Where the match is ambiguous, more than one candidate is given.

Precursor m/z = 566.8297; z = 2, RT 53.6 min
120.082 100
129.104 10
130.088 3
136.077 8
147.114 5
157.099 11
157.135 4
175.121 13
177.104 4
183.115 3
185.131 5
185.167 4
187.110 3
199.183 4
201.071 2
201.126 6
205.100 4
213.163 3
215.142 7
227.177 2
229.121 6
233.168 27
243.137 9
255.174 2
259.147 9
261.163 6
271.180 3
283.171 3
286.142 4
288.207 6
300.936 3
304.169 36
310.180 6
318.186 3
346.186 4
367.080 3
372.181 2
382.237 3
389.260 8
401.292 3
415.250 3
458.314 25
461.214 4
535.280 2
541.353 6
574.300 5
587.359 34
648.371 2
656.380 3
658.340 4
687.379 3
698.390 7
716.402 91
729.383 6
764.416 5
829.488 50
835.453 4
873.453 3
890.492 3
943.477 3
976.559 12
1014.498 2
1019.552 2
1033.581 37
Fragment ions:
y1 +R	175.121
y2 +L	288.207
y3 +I	401.292
y4 +G	458.314
y5 +E	587.359
y6 +E	716.402
y7 +I	829.488
y7++	415.250
y8 +F	976.559
y9 +G	1033.581
b2 +VG	157.099
b3 +F	304.169
y2-NH3	271.180
y6-H2O	698.390
a2	129.104
internal-GF-CO	177.104
internal-IL-CO	199.183
internal-GF	205.100
internal-IE-CO	215.142
internal-IL	227.177
internal-FI-CO	233.168
internal-IE	243.137
internal-FI	261.163
internal-GFI	318.186
internal-IEE	372.181
imm(F)	120.082
Shortlist:
* VGFIEEGILR, probability 0.99
Elemental formula: C52H85N13O15 | Calculated mass: 1131.6288 Da | Mass error: +14.1 ppm | Matched intensity: 77% | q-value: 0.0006 | Protein match: GNAT family N-acetyltransferase (KIJ07_03240, A0ABS7V245) | Residues: 132-141 | Species: Leuconostoc gelidum | Precursor neutral mass: 1131.645 Da | Order taken from the database: none
Another precursor seems to contribute: RMLQEAVDALIDNGR [z=3] - y3 346.186, y4 461.214, y5 574.300, b5 658.340, b6 729.383, y8 873.453, b8 943.477

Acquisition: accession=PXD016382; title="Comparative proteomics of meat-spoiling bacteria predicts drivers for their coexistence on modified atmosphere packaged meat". Experimental condition: material: bacterial cells; medium: meat simulation medium; time: exponential growth phase. Proteins were digested with trypsin. Fragmentation was carried out by HCD, with Q Exactive HF-X as the instrument.